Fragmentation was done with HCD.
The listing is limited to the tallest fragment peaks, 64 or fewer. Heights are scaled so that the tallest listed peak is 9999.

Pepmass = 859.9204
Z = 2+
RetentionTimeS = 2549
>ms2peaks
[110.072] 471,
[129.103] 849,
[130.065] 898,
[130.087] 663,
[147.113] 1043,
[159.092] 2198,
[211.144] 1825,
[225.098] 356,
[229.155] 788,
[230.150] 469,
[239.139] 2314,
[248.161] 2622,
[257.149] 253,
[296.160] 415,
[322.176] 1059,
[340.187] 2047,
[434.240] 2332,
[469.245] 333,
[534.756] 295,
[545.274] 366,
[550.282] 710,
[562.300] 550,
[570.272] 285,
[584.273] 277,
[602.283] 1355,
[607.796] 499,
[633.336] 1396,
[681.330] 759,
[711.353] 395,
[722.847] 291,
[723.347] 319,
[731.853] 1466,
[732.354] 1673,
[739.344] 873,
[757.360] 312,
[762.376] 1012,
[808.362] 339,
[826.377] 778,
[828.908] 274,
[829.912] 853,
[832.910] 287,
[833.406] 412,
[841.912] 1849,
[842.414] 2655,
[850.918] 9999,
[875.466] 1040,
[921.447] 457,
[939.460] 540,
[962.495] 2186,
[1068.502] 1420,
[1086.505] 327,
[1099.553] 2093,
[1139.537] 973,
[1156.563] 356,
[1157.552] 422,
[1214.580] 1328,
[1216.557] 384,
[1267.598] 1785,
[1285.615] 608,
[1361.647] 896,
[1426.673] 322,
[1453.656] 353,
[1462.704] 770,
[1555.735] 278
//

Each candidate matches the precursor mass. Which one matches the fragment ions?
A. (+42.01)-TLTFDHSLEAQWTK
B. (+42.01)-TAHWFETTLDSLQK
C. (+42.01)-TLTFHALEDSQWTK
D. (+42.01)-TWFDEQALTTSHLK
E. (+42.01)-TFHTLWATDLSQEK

Choice A ((+42.01)-TLTFDHSLEAQWTK). The b and y ions that match come to 21 for A, 2 for B, 13 for C, 1 for D and 1 for E.

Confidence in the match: 99%
Identified fragments: 147.113 -> y1, 248.161 -> y2, 434.240 -> y3, 562.300 -> y4, 633.336 -> y5, 762.376 -> y6, 875.466 -> y7, 962.495 -> y8, 1099.553 -> y9, 550.282 -> y9++, 1214.580 -> y10, 607.796 -> y10++, 1361.647 -> y11, 681.330 -> y11++, 1462.704 -> y12, 731.853 -> y12++, 257.149 -> b2, 757.360 -> b6, 1086.505 -> b9, 1157.552 -> b10, 1285.615 -> b11, 129.103 -> y1-H2O, 130.087 -> y1-NH3, 230.150 -> y2-H2O, 545.274 -> y4-NH3, 722.847 -> y12-H2O++, 723.347 -> y12-NH3++, 239.139 -> b2-H2O, 340.187 -> b3-H2O, 602.283 -> b5-H2O, 739.344 -> b6-H2O, 826.377 -> b7-H2O, 939.460 -> b8-H2O, 1068.502 -> b9-H2O, 534.756 -> b9-H2O++, 1139.537 -> b10-H2O, 570.272 -> b10-H2O++, 1267.598 -> b11-H2O, 229.155 -> a2, 850.918 -> prec-H2O++, 225.098 -> internal HS, 110.072 -> immonium H, 159.092 -> immonium W, 732.354 -> y12++ M+1